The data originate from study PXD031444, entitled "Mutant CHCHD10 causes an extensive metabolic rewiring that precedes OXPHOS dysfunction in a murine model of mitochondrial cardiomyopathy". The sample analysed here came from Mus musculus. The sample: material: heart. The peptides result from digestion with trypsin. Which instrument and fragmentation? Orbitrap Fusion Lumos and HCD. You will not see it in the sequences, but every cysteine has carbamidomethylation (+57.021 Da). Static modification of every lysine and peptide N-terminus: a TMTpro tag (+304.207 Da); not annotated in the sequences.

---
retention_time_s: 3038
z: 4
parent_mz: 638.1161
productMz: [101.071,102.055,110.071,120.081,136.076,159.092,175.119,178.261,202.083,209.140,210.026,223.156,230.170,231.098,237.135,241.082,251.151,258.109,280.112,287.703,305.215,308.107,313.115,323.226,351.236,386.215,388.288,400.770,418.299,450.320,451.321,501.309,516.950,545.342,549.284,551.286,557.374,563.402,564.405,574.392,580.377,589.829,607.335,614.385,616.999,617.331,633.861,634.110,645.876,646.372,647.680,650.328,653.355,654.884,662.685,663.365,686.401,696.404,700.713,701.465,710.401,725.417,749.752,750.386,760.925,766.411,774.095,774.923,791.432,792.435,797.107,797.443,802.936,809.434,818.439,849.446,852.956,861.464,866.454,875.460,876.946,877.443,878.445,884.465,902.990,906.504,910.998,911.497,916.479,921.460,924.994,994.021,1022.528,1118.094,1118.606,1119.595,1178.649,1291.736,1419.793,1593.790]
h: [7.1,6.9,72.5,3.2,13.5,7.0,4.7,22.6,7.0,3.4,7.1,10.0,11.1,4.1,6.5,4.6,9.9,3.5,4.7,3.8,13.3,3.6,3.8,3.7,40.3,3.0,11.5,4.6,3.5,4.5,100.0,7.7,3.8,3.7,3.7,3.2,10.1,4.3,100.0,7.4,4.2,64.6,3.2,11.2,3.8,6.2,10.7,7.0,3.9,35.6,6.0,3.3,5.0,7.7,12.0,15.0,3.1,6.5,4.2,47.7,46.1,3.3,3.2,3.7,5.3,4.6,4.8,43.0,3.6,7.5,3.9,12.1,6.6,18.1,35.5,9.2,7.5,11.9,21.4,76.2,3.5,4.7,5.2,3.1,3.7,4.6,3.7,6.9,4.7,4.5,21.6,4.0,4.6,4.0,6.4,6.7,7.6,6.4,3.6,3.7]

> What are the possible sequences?
LRPQTYDLQESNVHLK [secure, 99%]

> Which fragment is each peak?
[(101.071, "Imm-Q"), (102.055, "Imm-E"), (110.071, "Imm-H"), (136.076, "Imm-Y"), (202.083, "internal-SN"), (209.140, "internal-VH-CO"), (223.156, "internal-HL-CO"), (237.135, "internal-VH"), (251.151, "internal-HL"), (258.109, "internal-QE"), (287.703, "b2^2"), (305.215, "tag ion"), (351.236, "y3^2"), (400.770, "y4^2"), (418.299, "b1"), (451.321, "y1"), (501.309, "y6^2"), (557.374, "b2-NH3"), (564.405, "y2"), (589.829, "b7^2"), (633.861, "precursor-NH3^4"), (634.110, "precursor-NH3^4 isotope"), (646.372, "b8^2"), (662.685, "b14^3"), (686.401, "y9^2"), (701.465, "y3"), (710.401, "b9^2"), (766.411, "b10-NH3^2"), (774.923, "b10^2"), (809.434, "b11-H2O^2"), (818.439, "b11^2"), (866.454, "b12-H2O^2"), (875.460, "b12^2"), (916.479, "b13-NH3^2"), (924.994, "b13^2"), (1178.649, "b7"), (1291.736, "b8"), (1419.793, "b9")]

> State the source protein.
Septin-8 (Septin8, Q8CHH9), residues 83 to 98.

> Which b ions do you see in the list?
b1, b2, b7, b8, b9, b10, b11, b12, b13 and b14.

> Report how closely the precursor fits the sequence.
The mass error is +3.7 ppm, as the calculated m/z is 638.1137.

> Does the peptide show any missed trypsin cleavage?
No missed sites.